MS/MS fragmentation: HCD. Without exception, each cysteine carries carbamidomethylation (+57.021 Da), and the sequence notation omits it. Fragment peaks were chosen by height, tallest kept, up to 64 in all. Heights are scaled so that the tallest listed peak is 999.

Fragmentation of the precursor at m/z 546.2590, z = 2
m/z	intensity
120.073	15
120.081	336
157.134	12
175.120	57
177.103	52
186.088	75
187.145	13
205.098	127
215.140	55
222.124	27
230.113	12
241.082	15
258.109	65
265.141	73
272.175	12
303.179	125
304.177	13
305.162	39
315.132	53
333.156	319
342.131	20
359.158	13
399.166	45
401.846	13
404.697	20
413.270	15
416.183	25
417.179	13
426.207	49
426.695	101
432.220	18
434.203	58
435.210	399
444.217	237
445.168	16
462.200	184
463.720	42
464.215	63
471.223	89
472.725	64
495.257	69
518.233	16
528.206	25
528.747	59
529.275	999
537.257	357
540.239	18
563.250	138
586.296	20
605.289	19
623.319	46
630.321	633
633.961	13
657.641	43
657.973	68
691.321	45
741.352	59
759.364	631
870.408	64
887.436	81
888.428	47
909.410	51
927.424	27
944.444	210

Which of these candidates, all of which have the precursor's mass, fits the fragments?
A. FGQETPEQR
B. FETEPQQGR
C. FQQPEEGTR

Choice A (FGQETPEQR). A count of matched b and y ions gives 15 for A, 3 for B and 3 for C.

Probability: 99%
Ions assigned:
529.28	y4
630.32	y5
759.36	y6
435.21	y7-H2O++
537.26	precursor-H2O++
120.08	imm F
333.16	b3
444.22	y7++
944.44	y8
462.20	b4
563.25	b5
205.10	b2
303.18	y2
887.44	y7
186.09	int(GQ)
265.14	y4++
258.11	int(QE)
472.73	y8++
870.41	y7-NH3
464.22	y8-NH3++
741.35	y6-H2O
434.20	a4
175.12	y1
315.13	int(GQE)
177.10	a2
463.72	y8-H2O++
305.16	a3
927.42	y8-NH3
432.22	y3
445.17	b4-NH3
359.16	int(QET)
230.11	int(QE-CO)